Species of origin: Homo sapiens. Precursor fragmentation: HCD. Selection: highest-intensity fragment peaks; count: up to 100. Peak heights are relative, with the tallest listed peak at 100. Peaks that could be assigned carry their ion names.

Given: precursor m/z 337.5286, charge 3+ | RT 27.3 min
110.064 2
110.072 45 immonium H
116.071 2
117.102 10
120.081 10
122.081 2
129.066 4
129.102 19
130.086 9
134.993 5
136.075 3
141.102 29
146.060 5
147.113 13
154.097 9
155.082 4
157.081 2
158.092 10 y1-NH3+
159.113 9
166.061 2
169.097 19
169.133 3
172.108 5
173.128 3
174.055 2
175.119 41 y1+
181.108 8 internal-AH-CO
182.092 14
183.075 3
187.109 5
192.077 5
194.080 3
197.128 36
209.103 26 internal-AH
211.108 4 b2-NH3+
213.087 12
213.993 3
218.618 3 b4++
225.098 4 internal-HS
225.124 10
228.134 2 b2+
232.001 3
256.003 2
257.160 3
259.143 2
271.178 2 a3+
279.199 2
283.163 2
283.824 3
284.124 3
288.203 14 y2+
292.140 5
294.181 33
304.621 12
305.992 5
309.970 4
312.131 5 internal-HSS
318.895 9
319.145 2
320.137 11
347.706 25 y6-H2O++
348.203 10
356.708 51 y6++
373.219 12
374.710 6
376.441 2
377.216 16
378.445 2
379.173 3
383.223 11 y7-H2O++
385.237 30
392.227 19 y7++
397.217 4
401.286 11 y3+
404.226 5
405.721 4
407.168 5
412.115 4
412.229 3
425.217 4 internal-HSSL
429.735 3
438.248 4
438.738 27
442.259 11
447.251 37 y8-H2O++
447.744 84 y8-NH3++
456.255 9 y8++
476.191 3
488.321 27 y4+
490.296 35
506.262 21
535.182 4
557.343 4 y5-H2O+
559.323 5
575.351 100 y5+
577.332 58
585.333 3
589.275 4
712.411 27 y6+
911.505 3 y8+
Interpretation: VQAHSSLIR
Confidence in the match: 99%
Also possible: none found
Modifications: none
Molecular formula: C43H75N15O13
Monoisotopic mass: 1009.5669 Da
Precursor error: -2.9 ppm
Share of listed intensity explained: 47%
Source protein: Syntaxin-binding protein 2 (STXBP2, Q15833)
Protein's organism: Homo sapiens
Order not fixed by the main ion series: none